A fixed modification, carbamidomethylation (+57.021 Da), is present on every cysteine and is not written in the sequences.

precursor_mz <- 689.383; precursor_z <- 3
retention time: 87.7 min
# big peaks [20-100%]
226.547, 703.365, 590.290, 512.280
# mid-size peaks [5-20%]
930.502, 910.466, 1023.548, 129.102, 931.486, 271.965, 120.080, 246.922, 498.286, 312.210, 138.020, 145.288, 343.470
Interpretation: RPKDNVAEILNIIGDVSGR (90%)
Chemical formula: C88H152N28O29 | Explained intensity: 39% | Bond coverage: 5 of 18 | Measured neutral mass: 2065.127 Da | Residues whose order the peaks leave open: R1-E8, N11-I12, G14-R19
Ion assignments:
y7	703.365
y6	590.290
b9++	512.280
y9	930.502
b8	910.466
b9	1023.548

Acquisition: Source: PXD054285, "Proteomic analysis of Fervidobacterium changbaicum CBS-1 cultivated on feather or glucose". The sample analysed here came from Fervidobacterium changbaicum. The sample was digested using trypsin. MS used: Orbitrap Exploris 480.